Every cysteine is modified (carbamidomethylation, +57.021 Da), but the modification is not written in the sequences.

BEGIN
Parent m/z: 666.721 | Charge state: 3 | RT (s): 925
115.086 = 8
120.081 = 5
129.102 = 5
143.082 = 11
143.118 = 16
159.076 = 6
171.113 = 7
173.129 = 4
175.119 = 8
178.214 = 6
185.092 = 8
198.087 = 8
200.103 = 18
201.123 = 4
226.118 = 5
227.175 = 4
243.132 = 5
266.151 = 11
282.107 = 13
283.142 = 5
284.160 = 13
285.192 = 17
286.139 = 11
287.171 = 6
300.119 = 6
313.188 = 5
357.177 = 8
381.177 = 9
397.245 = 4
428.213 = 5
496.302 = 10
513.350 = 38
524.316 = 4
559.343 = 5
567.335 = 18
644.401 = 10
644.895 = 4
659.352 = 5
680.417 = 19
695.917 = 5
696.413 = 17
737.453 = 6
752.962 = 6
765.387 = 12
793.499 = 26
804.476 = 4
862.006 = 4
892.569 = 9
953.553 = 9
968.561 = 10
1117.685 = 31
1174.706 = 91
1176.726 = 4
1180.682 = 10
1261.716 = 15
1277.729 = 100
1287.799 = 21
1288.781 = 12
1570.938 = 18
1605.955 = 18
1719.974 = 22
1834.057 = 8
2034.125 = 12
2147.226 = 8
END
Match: AAGIDPSVIGPQVLLAHLAR
Match confidence: high
Lower-ranked matches: -
PTMs: none | Chemical formula: C90H152N26O25 | Theoretical neutral mass: 1997.1422 Da | Bonds covered: 14 of 19 | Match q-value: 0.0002 | Order not shown by the fragments: S7-V8, P11-Q12, H17-A19
Assignments: 115.086 a2 | 143.082 b2 | 175.119 y1 | 200.103 b3 | 266.151 PSV-H2O internal | 282.107 DPS-H2O internal | 283.142 GPQ internal | 284.160 PSV internal | 285.192 a4 | 286.139 GID internal | 300.119 DPS internal | 313.188 b4 | 357.177 AGID internal | 397.245 PSVI internal | 428.213 b5 | 496.302 y4 | 559.343 y10++ | 567.335 y5 | 644.401 y12++ | 680.417 y6 | 737.453 y14++ | 793.499 y7 | 892.569 y8 | 1117.685 y10 | 1174.706 y11 | 1287.799 y12 | 1570.938 y15

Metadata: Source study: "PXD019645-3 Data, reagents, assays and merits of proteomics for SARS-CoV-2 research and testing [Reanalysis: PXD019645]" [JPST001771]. The sample: material: cells. Proteins were proteolysed with trypsin. These spectra were measured on Orbitrap Fusion Lumos.